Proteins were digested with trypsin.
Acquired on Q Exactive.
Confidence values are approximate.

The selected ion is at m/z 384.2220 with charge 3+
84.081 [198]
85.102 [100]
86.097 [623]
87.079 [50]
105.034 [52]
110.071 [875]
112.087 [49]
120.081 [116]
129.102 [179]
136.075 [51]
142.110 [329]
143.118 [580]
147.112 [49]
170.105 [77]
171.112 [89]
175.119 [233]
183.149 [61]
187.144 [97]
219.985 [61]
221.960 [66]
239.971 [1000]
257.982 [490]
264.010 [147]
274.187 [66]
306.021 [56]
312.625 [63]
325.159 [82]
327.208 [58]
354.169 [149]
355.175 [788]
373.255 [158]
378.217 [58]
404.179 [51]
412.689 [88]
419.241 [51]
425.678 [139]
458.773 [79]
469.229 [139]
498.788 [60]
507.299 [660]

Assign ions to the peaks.
Imm-H at 110.071, y8++ at 507.299, Imm-L/I at 86.097, y1 at 175.119, y7++ at 458.773, y8-NH3++ at 498.788, parent-H2O+++ at 378.217, y3 at 419.241, Imm-R-NH3 at 112.087

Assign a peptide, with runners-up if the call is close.
HPLIRDMLR - firm, 98%

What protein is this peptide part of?
Putative endoplasmin-like protein (HSP90B2P, Q58FF3, Homo sapiens), residues 330 to 338 (other genes whose proteins hold it: 2).

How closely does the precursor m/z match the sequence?
Theoretical m/z 384.2220; mass error +0.1 ppm.